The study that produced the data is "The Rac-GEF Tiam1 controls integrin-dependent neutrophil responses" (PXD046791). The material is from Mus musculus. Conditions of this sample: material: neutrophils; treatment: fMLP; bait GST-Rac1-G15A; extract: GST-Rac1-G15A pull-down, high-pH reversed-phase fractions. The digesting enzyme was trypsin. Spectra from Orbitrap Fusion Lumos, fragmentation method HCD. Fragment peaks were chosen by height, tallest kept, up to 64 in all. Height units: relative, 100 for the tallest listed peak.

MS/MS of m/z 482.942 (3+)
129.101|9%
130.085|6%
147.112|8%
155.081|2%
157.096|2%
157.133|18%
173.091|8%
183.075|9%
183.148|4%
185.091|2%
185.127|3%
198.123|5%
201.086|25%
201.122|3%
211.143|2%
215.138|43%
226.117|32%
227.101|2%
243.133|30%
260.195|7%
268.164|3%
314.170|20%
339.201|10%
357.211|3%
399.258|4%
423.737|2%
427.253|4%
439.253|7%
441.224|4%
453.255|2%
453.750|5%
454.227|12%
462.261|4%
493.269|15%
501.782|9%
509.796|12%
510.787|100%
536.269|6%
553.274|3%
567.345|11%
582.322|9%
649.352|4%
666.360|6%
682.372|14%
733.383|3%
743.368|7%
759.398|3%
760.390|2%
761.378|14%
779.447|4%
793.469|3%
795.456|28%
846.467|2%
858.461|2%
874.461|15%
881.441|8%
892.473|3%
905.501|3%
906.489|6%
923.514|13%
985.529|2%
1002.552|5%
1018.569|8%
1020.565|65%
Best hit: unassigned
Observed mass: 1445.804 Da